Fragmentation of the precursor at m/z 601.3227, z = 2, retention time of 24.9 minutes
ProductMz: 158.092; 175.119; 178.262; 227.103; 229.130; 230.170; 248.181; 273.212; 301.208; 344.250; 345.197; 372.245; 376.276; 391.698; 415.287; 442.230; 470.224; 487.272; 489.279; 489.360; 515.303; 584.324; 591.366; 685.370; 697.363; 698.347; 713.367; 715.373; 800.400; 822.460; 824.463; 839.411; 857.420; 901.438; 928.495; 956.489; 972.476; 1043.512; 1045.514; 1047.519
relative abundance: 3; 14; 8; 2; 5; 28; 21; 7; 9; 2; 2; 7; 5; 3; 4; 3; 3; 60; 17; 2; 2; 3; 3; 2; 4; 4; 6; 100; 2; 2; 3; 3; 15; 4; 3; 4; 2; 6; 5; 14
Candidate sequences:
1. [TMT6plex]-AADPESGVAR, high
Modified residues: a TMT 6/10/11-plex tag on the N-terminus | Cleavages seen: 9 of 9 | Precursor neutral mass: 1200.631 Da
Peak annotations: 158.092 [y1-NH3], 175.119 [y1], 227.103 [int. PE], 229.130 [y2-NH3], 230.170 [cleaved tag], 273.212 [a1], 301.208 [b1], 344.250 [a2], 372.245 [b2], 470.224 [int. PESGV], 487.272 [b3], 489.279 [y5], 584.324 [b4], 685.370 [a5], 697.363 [y7-H2O], 698.347 [y7-NH3], 713.367 [b5], 715.373 [y7], 800.400 [b6], 839.411 [b7-H2O], 857.420 [b7], 901.438 [y9], 928.495 [a8], 956.489 [b8]

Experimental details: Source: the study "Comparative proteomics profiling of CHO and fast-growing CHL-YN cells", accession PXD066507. Organism of origin: Cricetulus griseus. Sample details: tmt channels: CHO-K1-IgG cells, CHL-YN-IgG cells, lung tissue (triplicates); fraction: 12. The protease used was trypsin. MS instrument: Orbitrap Fusion Lumos | fragmentation: HCD.